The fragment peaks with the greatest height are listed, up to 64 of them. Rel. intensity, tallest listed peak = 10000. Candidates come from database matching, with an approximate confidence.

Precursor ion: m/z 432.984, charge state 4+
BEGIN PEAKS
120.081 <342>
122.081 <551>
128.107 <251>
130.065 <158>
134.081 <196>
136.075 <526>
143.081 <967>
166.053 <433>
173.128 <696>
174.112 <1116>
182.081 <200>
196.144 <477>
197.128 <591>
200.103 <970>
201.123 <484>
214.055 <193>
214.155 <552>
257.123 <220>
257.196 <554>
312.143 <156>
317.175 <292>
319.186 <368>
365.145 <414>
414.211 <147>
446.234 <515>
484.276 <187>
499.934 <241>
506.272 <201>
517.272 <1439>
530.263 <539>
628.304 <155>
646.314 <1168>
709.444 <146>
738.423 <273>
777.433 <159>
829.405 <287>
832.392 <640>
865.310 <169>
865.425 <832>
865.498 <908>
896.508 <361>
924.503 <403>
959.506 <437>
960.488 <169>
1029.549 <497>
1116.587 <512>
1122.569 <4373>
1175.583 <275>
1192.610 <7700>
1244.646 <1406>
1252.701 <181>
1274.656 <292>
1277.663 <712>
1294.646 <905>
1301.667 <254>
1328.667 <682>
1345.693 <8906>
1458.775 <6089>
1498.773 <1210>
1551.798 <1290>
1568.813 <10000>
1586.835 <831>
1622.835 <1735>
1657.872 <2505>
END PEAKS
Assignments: 446.23 y_4 | 517.27 y_5 +A | 646.31 y_6 +E | 832.39 y_7 +W | 960.49 y_8 +K | 1116.59 y_9 +R | 1244.65 y_10 +Q | 1345.69 y_11 +T | 1458.78 y_12 +I | 1586.84 y_13 +Q | 1657.87 y_14 +A | 143.08 b_2 +AA | 628.30 y_6-H2O | 1328.67 y_11-NH3 | 1568.81 y_13-H2O | 1622.84 b_14-NH3 | 200.10 internal AQ
Putative peptide: AAQITQRKWEAAREA (0.99)
Modified residues: none | Chemical formula: C74H121N25O23 | Matched intensity: 55% | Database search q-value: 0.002 | From protein: HLA class I histocompatibility antigen, B alpha chain (HLA-B, P01889) | Position in protein: 163-177 | Species: Homo sapiens | Order taken from the database: A12-A15

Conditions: Species listed for the study: Homo sapiens and Human immunodeficiency virus 1. Conditions of this sample: strain: CD4.221-C*12:02; material: B lymphoblastoid cells; treatment: HIV-1 NL4-3 infection; genotype: virus wild type; time: 3 days post infection; extract: HLA class I peptides (W6/32 immunoprecipitation); fraction: even fraction pool. Which protease was used? None; the peptides were measured undigested. Instrument = Q Exactive HF.